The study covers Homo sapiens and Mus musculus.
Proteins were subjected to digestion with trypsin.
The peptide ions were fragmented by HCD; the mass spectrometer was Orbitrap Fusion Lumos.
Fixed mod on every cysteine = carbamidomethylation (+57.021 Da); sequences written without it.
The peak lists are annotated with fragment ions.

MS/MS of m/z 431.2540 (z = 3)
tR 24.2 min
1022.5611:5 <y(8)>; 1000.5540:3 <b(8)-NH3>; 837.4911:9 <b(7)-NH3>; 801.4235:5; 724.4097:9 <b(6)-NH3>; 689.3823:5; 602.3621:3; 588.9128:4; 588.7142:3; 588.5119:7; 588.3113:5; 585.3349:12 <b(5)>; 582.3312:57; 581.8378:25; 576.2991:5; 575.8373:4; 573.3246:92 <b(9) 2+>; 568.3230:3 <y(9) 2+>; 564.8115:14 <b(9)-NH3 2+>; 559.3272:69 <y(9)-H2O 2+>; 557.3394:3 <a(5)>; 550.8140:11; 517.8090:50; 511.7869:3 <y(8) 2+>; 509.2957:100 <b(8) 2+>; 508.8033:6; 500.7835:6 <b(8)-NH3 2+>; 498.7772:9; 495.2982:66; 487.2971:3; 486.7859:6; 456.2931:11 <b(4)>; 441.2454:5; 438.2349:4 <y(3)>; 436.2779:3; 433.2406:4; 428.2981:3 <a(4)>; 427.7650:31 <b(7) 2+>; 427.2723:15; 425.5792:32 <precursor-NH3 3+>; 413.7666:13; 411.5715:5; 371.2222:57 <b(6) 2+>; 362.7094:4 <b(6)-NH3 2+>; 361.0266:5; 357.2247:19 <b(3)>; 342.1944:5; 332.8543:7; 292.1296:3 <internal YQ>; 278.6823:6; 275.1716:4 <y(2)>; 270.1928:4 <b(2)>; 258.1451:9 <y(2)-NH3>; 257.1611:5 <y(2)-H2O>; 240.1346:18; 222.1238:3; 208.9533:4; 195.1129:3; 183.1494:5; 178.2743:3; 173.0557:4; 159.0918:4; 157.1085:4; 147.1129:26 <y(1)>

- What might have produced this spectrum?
  RLSVERIYQK (99%)

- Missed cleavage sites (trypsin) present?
  Number missed: 2, directly after R1 and R6.